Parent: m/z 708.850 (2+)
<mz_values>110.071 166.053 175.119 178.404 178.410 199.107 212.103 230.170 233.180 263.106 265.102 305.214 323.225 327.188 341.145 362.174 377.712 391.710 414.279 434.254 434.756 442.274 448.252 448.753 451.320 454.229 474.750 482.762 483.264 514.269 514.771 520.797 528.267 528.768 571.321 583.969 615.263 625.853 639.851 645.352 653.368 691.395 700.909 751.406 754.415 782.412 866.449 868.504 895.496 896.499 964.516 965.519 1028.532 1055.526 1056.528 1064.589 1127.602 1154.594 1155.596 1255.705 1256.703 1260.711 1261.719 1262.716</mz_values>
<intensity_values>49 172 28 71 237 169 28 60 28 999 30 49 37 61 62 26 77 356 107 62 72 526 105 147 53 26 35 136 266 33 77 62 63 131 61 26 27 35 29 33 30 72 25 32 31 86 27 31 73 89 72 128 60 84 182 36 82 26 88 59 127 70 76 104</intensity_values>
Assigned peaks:
166.053 y1 +M(ox)
263.106 y2 +P
362.174 y3 +V
442.274 b1 +(tmtpro)-H
653.368 b3 +PN
782.412 b4 +E
391.710 b4^2+
895.496 b5 +I
448.252 b5^2+
1055.526 b6 +C(cam)
528.267 b6^2+
1154.594 b7 +V
199.107 y2-CH4SO
414.279 a1
754.415 a4
212.103 int. PN
341.145 int. PNE
454.229 int. PNEI
110.071 H immonium
305.214 intact tag
Suggested sequence: (tmtpro)-HPNEIC(cam)VPM(ox)
Assignment confidence: confident, 99%
Next best: none
Modified residues: a TMTpro tag on the N-terminus, carbamidomethylation on C6 and oxidation on M9; Monoisotopic mass: 1415.6862 Da; Matched intensity: 48%; Bonds covered: 7 of 8; Source protein: Splicing factor 3A subunit 3 (SF3A3, Q12874); Location: 98-106; Specificity: one end was not made by the enzyme

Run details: Sample from Homo sapiens. Sample details: strain: HCT116; material: cell lysate; extract: soluble fraction after 48-58 °C heat gradient; multiplexed treatments: water control, O-acetyl-ADP-ribose, ADP-ribose, nicotinamide, NAD, AMP (1 mM each). The peptides come from proteins digested with trypsin. Setup: Orbitrap Fusion Lumos, HCD.